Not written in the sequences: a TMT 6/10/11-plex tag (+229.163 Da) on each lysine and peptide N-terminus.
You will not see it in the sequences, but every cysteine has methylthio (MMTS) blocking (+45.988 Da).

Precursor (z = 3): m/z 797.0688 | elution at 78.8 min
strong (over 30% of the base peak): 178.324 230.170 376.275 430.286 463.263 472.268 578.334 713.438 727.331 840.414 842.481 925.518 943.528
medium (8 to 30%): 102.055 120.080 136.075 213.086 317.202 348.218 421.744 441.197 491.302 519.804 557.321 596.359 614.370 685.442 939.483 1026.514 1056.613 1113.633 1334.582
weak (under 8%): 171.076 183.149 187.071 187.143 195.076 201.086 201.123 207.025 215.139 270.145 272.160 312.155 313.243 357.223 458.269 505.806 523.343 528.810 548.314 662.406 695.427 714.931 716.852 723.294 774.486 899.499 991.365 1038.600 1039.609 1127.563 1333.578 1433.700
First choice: SLPSVETLGCTSVICSDK
Estimated confidence: secure, 99%
Runners-up: none found
Mods: only the fixed ones | Mass error: +1.3 ppm | Explained intensity: 68%
Peak annotations:
mz,ion
102.06,Imm-E
187.14,TL-CO internal
207.03,GC internal
215.14,TL internal
230.17,tag ion
272.16,TLG internal
317.20,b1
376.28,y1
430.29,b2
491.30,y2
578.33,y3
596.36,b4-H2O
614.37,b4
685.44,a5
695.43,b5-H2O
713.44,b5
727.33,y4
840.41,y5
842.48,b6
925.52,b7-H2O
939.48,y6
943.53,b7
1026.51,y7
1038.60,b8-H2O
1039.61,b8-H2O M+1
1056.61,b8
1113.63,b9
1127.56,y8
1333.58,y10
1334.58,y10 M+1

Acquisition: Source species: Mus musculus. The sample: strain: C57BL/6J; material: quadriceps muscle; extract: TiO2 phosphopeptide enrichment (acetyl-lysine flow-through); sex: female; mixed groups: young, aged, aged + Corylin, pooled reference. Proteins were proteolysed with trypsin. Run on Orbitrap Fusion Lumos.